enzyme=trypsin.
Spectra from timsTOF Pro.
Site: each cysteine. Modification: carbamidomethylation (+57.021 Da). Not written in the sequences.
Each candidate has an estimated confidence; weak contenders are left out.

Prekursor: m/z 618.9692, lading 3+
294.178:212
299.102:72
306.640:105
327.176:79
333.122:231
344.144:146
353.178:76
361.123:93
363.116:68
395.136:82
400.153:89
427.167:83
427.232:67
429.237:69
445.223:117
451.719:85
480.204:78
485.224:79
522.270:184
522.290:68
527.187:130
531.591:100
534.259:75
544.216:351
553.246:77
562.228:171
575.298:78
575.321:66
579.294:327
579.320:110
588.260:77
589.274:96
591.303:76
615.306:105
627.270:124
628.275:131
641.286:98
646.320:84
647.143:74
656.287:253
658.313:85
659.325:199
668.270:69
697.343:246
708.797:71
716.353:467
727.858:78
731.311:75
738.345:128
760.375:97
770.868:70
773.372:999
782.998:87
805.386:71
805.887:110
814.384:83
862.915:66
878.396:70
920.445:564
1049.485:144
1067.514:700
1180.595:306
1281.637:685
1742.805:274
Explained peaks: y2 (294.178), NSM internal (333.122), y4 (522.270), y9^2 (534.259), y5 (579.294), b12-H2O^2 (658.313), y6 (716.353), y13^2 (770.868), y7 (773.372), y14-H2O^2 (805.386), y14-NH3^2 (805.887), y14^2 (814.384), y8 (920.445), y9 (1067.514), y10 (1180.595), y11 (1281.637)
Shortlist:
1. INSMQTIFFGHGPMFK, probability 99%
Modifications: none | Error: -5.3 ppm | Intensity explained: 50% | From protein: Ectonucleotide pyrophosphatase/phosphodiesterase 2 (ENPP2, A0A674B891) | Order not fixed by the main ion series: I1-N2, M4-Q5, P13-M14, F15-K16